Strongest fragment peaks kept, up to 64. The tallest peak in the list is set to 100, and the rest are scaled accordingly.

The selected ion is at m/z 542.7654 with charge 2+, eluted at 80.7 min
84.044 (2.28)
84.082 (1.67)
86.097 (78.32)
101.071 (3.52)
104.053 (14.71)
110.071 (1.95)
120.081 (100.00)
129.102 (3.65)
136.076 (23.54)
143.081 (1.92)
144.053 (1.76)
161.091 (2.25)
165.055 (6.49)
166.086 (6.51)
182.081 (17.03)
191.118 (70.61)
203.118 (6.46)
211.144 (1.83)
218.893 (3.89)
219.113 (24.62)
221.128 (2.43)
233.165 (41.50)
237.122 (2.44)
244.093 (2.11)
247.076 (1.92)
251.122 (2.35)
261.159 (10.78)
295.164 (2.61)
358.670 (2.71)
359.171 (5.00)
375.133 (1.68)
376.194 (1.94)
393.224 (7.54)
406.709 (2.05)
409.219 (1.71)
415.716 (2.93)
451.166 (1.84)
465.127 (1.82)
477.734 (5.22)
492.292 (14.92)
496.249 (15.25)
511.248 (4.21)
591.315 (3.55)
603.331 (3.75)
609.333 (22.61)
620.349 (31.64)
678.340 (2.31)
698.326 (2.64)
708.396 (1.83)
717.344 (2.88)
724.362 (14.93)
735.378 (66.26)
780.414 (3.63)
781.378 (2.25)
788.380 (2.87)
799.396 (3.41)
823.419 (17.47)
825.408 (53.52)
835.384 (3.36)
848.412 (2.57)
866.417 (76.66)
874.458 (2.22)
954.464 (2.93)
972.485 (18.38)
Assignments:
166.09 → y1 +F
237.12 → y2 +A
393.22 → y3 +R
492.29 → y4 +V
620.35 → y5 +Q
735.38 → y6 +D
866.42 → y7 +M
219.11 → b2 +AF
848.41 → b7
376.19 → y3-NH3
191.12 → a2
244.09 → internal DQ
247.08 → internal MD
375.13 → internal MDQ
84.04 → immonium Q-NH3
101.07 → immonium Q
104.05 → immonium M
120.08 → immonium F
Candidates, best first:
1. AFMDQVRAF, probability 99%
Modifications: none
Elemental formula: C49H73N13O13S
Mass error: -0.8 ppm
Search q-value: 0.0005
Order taken from the database: A1-F2

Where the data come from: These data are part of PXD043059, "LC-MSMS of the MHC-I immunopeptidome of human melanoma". The sample comes from Homo sapiens. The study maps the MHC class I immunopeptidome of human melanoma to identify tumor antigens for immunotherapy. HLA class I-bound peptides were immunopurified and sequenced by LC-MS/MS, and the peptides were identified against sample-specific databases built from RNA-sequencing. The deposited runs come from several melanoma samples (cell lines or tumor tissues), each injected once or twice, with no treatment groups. The sample: extract: MHC class I immunoprecipitated peptides. The workflow contained no protease digestion step. Which instrument? orbitrap.